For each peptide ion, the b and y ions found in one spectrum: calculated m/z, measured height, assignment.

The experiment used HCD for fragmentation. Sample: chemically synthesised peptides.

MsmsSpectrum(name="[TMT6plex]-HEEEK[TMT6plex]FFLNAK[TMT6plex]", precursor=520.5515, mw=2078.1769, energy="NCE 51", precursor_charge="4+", mz=[184.118, 248.639, 313.161, 367.229, 371.210, 376.276, 377.682, 447.313, 496.272, 556.311, 561.356, 625.314, 629.845, 674.440, 754.357], y=[160, 270, 500, 999, 160, 689, 220, 440, 480, 420, 400, 340, 60, 70, 210], ion=["b1++", "b2++", "b3++", "b1", "b5+++", "y1", "b4++", "y2", "b2", "b5++", "y3", "b3", "b6++", "y4", "b4"])

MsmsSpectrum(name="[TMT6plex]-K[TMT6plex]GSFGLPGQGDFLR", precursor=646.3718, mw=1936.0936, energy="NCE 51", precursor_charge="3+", mz=[175.119, 288.203, 294.218, 322.728, 366.244, 435.271, 439.779, 468.289, 524.831, 550.298, 573.358, 587.428, 601.869, 607.320, 644.450, 731.482, 735.378, 792.400, 878.550, 889.453, 935.571, 1048.656, 1059.558, 1293.659], y=[999, 120, 60, 90, 450, 679, 280, 609, 140, 40, 30, 170, 30, 90, 70, 120, 50, 190, 90, 180, 180, 30, 20, 10], ion=["y1", "y2", "b1++", "b2++", "b3++", "y3", "b4++", "b5++", "b6++", "y4", "b7++", "b1", "b8++", "y5", "b2", "b3", "y6", "y7", "b4", "y8", "b5", "b6", "y10", "y12"])

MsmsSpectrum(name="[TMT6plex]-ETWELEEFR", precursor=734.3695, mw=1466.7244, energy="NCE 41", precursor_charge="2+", mz=[175.119, 322.187, 359.213, 451.230, 460.260, 580.273, 646.340, 693.357, 775.382, 822.399, 888.466, 1008.479, 1017.509, 1109.526, 1146.552], y=[809, 939, 529, 250, 470, 80, 410, 280, 999, 90, 290, 100, 180, 150, 50], ion=["y1", "y2", "b1", "y3", "b2", "y4", "b3", "y5", "b4", "y6", "b5", "y7", "b6", "y8", "b7"])

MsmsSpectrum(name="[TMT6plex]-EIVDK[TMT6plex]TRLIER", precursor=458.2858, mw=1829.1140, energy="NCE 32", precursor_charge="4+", mz=[175.119, 304.162, 343.719, 359.213, 382.250, 394.243, 417.246, 420.593, 434.271, 453.615, 471.966, 472.297, 491.310, 509.661, 522.329, 530.330, 552.675, 571.365, 572.853, 630.385, 679.919, 686.392, 736.462], y=[230, 40, 10, 130, 999, 20, 90, 10, 100, 20, 40, 310, 100, 60, 160, 200, 370, 80, 40, 30, 20, 450, 40], ion=["y1", "y2", "y5++", "b1", "y7+++", "y6++", "y3", "y8+++", "b7+++", "y9+++", "b8+++", "b2", "y10+++", "b9+++", "b5++", "y4", "b10+++", "b3", "b6++", "y8++", "y9++", "b4", "y10++"])

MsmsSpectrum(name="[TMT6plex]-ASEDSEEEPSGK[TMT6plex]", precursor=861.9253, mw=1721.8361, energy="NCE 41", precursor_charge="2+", mz=[301.207, 376.276, 388.239, 433.297, 517.282, 520.329, 617.382, 632.309, 719.341, 746.425, 848.383, 875.467, 977.426, 1091.542, 1106.469], y=[330, 210, 190, 210, 190, 110, 999, 649, 180, 100, 310, 130, 360, 130, 270], ion=["b1", "y1", "b2", "y2", "b3", "y3", "y4", "b4", "b5", "y5", "b6", "y6", "b7", "y8", "b8"])

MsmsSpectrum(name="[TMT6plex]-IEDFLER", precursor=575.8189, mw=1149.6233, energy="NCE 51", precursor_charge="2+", mz=[175.119, 304.162, 343.254, 417.246, 472.297, 564.314, 587.324, 679.341, 734.392, 808.384], y=[739, 70, 190, 40, 210, 200, 999, 30, 60, 10], ion=["y1", "y2", "b1", "y3", "b2", "y4", "b3", "y5", "b4", "y6"])

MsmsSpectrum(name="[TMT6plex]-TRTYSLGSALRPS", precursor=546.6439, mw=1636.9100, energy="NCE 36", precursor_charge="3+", mz=[106.050, 203.103, 244.163, 272.166, 294.687, 331.218, 359.204, 419.735, 472.288, 476.277, 504.787, 543.325, 548.303, 583.822, 630.357, 640.364, 654.357, 687.378, 718.415, 800.462, 838.462, 887.495, 1050.558, 1151.605, 1166.637], y=[30, 899, 140, 30, 170, 40, 90, 190, 200, 90, 140, 290, 529, 629, 280, 330, 40, 999, 40, 240, 40, 130, 70, 40, 40], ion=["y1", "y2", "b2++", "y5++", "b3++", "b1", "y3", "b5++", "y4", "b6++", "b7++", "y5", "b8++", "b9++", "y6", "b10++", "y12++", "y7", "b11++", "y8", "b5", "y9", "y10", "y11", "b9"])

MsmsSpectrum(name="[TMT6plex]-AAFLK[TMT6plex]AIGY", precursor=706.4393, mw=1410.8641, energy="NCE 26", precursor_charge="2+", mz=[301.207, 372.244, 495.331, 519.313, 530.850, 587.392, 615.902, 632.397, 780.482, 893.566, 1040.634, 1111.671], y=[80, 70, 160, 60, 340, 999, 280, 70, 80, 80, 80, 120], ion=["b1", "b2", "b5++", "b3", "b6++", "b7++", "b8++", "b4", "y5", "y6", "y7", "y8"])

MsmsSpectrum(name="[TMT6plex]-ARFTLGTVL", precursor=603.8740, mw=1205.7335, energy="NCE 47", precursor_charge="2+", mz=[132.102, 231.170, 301.207, 353.216, 409.758, 438.269, 457.308, 488.793, 502.324, 538.327, 604.377, 705.424, 818.509, 875.530, 906.541, 976.578], y=[547, 500, 523, 404, 262, 999, 380, 380, 143, 71, 166, 166, 166, 428, 48, 166], ion=["y1", "y2", "b1", "b4++", "b5++", "b6++", "b2", "b7++", "y5", "b8++", "b3", "b4", "b5", "b6", "y8", "b7"])

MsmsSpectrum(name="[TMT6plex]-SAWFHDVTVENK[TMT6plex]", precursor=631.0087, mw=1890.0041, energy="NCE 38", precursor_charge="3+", mz=[317.202, 376.276, 388.239, 429.727, 487.240, 490.319, 536.774, 574.319, 585.819, 587.298, 619.361, 636.832, 718.430, 721.387, 819.477, 858.446, 918.546, 973.473, 1033.573], y=[30, 130, 130, 190, 999, 240, 80, 370, 20, 30, 290, 10, 170, 539, 240, 30, 90, 30, 70], ion=["b1", "y1", "b2", "b5++", "b6++", "y2", "b7++", "b3", "y8++", "b8++", "y3", "b9++", "y4", "b4", "y5", "b5", "y6", "b6", "y7"])